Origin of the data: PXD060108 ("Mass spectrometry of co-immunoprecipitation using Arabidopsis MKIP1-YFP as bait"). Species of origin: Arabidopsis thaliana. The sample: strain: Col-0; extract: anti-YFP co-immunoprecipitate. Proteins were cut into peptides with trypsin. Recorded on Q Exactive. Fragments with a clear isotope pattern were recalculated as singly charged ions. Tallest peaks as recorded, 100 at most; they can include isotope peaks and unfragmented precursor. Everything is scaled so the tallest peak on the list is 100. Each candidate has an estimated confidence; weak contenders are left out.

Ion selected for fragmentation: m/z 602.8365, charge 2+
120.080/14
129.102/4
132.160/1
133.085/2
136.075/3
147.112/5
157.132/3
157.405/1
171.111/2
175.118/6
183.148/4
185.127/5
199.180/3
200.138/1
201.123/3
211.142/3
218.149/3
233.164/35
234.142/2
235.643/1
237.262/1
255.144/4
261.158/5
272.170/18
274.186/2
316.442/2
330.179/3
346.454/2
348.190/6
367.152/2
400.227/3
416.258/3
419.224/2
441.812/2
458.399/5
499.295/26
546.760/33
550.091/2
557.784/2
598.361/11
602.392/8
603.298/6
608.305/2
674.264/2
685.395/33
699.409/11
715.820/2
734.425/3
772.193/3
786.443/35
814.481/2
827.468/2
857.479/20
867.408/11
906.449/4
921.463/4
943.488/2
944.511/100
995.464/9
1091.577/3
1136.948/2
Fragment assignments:
  175.118 y1 +R
  272.170 y2 +P
  400.227 y3 +Q
  499.295 y4 +V
  598.361 y5 +V
  685.395 y6 +S
  786.443 y7 +T
  857.479 y8 +A
  944.511 y9 +S
  1091.577 y10 +F
  261.158 b2 +IF
  348.190 b3 +S
  419.224 b4 +A
  255.144 y2-NH3
  330.179 b3-H2O
  233.164 a2
  120.080 immonium F
Peptide: IFSATSVVQPR (99%)
PTMs: none | Formula: C54H89N15O16 | Error: -2.3 ppm | Backbone bonds with an ion: 10 of 10 | Neutral mass: 1203.658 Da